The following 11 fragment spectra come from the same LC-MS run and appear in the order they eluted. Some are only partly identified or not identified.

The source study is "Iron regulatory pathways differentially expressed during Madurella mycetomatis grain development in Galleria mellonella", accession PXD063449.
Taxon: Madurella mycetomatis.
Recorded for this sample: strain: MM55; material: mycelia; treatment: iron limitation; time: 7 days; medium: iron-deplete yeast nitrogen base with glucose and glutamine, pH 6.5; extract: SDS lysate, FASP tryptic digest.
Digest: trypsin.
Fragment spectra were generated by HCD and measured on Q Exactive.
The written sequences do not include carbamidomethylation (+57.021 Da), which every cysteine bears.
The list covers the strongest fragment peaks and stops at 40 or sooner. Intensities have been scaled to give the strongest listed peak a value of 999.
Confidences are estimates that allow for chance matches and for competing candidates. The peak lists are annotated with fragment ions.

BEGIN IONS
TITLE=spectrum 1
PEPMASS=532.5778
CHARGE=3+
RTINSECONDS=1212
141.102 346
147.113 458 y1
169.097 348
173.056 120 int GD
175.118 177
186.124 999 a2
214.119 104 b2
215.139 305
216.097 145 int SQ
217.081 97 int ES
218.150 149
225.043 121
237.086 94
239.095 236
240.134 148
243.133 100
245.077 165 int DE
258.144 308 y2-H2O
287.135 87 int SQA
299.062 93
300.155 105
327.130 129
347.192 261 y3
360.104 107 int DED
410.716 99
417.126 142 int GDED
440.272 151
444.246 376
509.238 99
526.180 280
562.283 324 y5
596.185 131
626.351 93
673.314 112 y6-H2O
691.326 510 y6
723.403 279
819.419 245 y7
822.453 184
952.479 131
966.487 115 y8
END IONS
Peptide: NVGDEDFKESQAEK
Probability: 99%

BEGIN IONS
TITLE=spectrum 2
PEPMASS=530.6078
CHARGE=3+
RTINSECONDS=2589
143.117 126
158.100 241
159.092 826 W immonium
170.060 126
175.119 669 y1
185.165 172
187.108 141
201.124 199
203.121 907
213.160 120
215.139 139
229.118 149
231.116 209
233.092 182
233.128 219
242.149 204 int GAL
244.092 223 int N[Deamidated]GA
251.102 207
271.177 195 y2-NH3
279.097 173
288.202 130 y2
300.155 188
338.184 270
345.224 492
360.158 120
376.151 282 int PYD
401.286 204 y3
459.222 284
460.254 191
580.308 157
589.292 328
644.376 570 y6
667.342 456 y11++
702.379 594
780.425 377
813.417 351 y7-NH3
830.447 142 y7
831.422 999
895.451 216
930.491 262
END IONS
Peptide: AGKPYDQWN[Deamidated]GALLR
Probability: 80%

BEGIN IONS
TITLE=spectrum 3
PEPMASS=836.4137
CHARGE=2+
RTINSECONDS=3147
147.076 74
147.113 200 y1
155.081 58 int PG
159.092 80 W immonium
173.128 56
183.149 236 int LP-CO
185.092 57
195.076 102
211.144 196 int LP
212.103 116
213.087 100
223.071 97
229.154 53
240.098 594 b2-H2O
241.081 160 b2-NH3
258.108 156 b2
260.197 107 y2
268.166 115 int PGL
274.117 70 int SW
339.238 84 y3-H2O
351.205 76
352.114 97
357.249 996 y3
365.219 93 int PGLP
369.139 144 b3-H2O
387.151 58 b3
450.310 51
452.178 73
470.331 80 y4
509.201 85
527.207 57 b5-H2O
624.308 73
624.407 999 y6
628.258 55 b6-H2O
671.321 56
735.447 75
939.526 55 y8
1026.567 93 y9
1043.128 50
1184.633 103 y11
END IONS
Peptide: EQETGTSWEPGLPLK
Probability: 99%

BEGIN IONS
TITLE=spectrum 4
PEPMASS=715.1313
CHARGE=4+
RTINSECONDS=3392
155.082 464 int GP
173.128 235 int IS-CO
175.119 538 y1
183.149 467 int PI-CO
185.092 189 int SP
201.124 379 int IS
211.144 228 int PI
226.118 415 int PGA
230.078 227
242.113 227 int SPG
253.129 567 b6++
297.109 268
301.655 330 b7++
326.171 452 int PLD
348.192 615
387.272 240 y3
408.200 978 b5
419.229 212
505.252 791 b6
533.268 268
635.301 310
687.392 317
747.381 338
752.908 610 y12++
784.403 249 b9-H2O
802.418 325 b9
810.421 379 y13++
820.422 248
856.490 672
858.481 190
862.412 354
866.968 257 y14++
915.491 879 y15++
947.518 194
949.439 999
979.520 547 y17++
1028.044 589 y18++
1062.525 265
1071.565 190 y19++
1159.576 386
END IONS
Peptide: VHGGGPPISPGAPLDVVYREENVEVLR isolated at M+1
Probability: 99%

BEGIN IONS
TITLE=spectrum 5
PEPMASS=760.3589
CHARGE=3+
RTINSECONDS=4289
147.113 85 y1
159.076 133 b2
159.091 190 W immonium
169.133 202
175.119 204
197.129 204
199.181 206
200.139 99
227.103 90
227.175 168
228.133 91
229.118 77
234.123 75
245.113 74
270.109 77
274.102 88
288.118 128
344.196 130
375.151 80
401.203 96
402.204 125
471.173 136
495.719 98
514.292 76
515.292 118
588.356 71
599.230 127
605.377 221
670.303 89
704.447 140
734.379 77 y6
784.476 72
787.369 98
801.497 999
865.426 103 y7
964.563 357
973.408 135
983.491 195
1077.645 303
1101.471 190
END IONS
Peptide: SAINLDEEYEHLMSQSWVK
Probability: 60%

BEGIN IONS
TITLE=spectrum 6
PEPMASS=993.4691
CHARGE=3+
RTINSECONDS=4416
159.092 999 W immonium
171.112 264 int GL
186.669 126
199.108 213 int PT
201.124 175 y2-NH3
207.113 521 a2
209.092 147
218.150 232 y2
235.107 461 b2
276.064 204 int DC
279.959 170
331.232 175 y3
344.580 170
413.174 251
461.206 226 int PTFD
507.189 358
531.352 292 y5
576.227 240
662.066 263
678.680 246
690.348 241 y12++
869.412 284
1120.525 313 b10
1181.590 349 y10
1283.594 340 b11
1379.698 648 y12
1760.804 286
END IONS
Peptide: AYEQGLNKTDYWEPTFDDCISLLAK isolated at M+1
Probability: 90%

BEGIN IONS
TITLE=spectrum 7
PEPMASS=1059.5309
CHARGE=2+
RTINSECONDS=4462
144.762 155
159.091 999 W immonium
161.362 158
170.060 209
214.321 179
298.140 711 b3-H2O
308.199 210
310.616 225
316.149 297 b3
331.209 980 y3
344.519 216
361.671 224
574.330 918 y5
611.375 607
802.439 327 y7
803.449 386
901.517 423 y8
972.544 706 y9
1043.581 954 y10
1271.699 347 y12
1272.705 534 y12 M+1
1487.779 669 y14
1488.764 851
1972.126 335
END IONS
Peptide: DSLWQSEDLAAVIDKDVGR isolated at M+1
Probability: 99%

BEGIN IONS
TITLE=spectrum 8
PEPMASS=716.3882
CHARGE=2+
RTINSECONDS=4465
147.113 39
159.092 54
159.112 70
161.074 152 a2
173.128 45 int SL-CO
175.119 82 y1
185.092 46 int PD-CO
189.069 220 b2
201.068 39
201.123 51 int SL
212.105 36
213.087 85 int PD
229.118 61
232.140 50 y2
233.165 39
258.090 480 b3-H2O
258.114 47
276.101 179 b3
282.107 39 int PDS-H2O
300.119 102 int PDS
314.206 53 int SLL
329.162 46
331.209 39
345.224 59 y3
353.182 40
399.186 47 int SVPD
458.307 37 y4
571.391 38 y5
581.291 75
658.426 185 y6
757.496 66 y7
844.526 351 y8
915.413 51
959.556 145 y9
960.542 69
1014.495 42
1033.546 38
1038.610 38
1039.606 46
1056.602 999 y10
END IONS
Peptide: GMSVPDSVSLLLGR isolated at M+1
Probability: 99%

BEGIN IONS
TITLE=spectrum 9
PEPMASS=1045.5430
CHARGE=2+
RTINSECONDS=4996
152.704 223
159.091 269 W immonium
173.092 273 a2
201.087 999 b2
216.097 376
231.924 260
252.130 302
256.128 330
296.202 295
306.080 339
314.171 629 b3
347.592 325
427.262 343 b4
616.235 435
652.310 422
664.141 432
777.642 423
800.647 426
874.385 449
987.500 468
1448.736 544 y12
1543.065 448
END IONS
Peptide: AEILNTPALYDQWLSEVK
Probability: 60%

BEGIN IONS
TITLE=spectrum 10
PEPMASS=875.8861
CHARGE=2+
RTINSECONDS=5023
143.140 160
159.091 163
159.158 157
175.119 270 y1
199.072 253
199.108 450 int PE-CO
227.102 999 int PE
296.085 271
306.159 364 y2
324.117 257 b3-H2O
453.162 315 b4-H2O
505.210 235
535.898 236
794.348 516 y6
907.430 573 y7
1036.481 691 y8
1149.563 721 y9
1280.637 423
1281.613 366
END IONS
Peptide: EDPEMLELVEMEMR
Probability: 90%

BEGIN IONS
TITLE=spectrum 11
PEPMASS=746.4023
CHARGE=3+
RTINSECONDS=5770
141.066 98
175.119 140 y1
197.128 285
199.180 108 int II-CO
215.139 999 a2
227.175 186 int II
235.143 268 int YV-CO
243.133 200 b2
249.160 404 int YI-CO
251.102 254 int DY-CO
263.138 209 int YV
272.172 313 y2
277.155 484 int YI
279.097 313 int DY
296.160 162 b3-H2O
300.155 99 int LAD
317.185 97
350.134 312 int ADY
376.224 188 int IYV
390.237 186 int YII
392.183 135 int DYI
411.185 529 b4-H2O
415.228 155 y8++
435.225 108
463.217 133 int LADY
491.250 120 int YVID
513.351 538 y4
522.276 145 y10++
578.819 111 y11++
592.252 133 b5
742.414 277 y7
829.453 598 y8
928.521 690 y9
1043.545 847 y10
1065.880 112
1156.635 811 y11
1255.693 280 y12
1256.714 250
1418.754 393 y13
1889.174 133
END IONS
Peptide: ELADYIIYVIDVSGGDKIPR isolated at M+1
Probability: 99%